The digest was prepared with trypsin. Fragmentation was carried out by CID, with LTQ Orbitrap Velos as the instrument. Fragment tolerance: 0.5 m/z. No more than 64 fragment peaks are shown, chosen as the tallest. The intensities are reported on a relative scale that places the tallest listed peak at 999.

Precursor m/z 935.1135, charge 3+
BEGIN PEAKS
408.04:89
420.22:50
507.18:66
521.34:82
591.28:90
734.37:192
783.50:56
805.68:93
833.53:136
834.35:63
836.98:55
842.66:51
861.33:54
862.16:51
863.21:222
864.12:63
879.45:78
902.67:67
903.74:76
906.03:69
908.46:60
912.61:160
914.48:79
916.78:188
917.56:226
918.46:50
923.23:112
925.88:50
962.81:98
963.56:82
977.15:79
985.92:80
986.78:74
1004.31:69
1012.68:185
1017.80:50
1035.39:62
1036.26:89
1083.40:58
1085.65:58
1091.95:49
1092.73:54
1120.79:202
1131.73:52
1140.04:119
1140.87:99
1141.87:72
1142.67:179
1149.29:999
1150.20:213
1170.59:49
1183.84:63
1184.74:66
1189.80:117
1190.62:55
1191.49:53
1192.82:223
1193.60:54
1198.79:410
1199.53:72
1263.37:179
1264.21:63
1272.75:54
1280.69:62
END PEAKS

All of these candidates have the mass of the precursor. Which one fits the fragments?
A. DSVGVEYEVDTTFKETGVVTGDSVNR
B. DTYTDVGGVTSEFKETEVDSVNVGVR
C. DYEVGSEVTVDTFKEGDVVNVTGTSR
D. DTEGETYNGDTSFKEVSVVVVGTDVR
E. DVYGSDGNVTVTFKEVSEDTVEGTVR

DYEVGSEVTVDTFKEGDVVNVTGTSR, choice C.

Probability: 0.99
Peak identities:
* 1149.29 = y22²⁺
* 1198.79 = y23²⁺
* 1192.82 = b22²⁺
* 863.21 = y16²⁺
* 1120.79 = y21²⁺
* 734.37 = y7
* 1012.68 = y19²⁺
* 1263.37 = y24²⁺
* 912.61 = y17²⁺
* 833.53 = y8
* 1140.04 = y22-H2O²⁺
* 1189.80 = y23-H2O²⁺
* 962.81 = y18²⁺
* 805.68 = y15²⁺
* 408.04 = b3
* 521.34 = y5
* 985.92 = b18²⁺
* 914.48 = y9-H2O
* 879.45 = b8
* 507.18 = b4
* 834.35 = y8 13C
* 1092.73 = b20²⁺
* 861.33 = b8-H2O
* 420.22 = y4